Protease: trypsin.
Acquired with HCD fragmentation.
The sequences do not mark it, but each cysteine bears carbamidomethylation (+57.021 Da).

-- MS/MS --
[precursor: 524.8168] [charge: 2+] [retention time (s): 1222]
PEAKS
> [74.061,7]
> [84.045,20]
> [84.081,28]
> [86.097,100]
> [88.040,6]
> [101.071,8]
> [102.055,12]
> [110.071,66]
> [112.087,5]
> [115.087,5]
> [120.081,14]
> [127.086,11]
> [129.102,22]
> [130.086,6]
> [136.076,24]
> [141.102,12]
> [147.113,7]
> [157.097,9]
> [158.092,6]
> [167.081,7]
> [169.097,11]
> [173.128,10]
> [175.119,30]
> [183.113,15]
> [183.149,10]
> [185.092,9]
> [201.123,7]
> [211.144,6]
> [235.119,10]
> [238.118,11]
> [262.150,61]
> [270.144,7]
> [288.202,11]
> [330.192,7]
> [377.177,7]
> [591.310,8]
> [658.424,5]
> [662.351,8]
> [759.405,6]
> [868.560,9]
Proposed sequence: HPIIK(+43.01)ELR - 20% or (+43.01)-HPIIKELR - 10%
The doubt is over which residue is modified.
Neutral mass: 1047.619 Da
Peaks accounted for, assuming the first: 84.045 -> E-H2O immonium, 86.097 -> L/I immonium, 102.055 -> E immonium, 110.071 -> H immonium, 112.087 -> R-NH3 immonium, 158.092 -> y1-NH3, 175.119 -> y1, 235.119 -> b2, 288.202 -> y2, 330.192 -> b3-H2O